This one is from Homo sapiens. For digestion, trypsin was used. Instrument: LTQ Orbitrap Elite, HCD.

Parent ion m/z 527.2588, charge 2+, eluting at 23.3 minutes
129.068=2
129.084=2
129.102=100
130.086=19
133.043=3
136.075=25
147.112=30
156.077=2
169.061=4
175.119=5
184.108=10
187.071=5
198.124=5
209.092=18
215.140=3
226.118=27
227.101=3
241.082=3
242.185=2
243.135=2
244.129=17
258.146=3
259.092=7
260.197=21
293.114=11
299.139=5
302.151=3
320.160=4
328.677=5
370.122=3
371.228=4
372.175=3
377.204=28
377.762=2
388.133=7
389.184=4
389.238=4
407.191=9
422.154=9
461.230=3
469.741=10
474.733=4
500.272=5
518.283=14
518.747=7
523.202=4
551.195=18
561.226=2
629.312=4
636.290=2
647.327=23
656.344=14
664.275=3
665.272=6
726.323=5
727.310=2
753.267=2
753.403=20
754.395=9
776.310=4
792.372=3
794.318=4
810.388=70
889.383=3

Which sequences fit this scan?
* DKYEEEIK (prob. 99%)

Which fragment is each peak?
129.102 (y1-H2O), 130.086 (y1-NH3), 136.075 (Y immonium), 147.112 (y1), 215.140 (int(EI-CO)), 226.118 (b2-H2O), 227.101 (b2-NH3), 241.082 (int(EE-H2O)), 242.185 (y2-H2O), 243.135 (int(EI)), 244.129 (b2), 259.092 (int(EE)), 260.197 (y2), 293.114 (int(YE)), 370.122 (int(EEE-H2O)), 371.228 (y3-H2O), 372.175 (int(EEI)), 388.133 (int(EEE)), 389.184 (b3-H2O), 389.238 (y3), 407.191 (b3), 422.154 (int(YEE)), 461.230 (y7-NH3^2+), 469.741 (y7^2+), 500.272 (y4-H2O), 518.283 (y4), 518.747 (parent-NH3^2+), 551.195 (int(YEEE)), 629.312 (y5-H2O), 647.327 (y5), 665.272 (b5), 776.310 (b6-H2O), 792.372 (y6-H2O), 794.318 (b6), 810.388 (y6), 889.383 (b7-H2O)

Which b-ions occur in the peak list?
b2, b3, b5 and b6.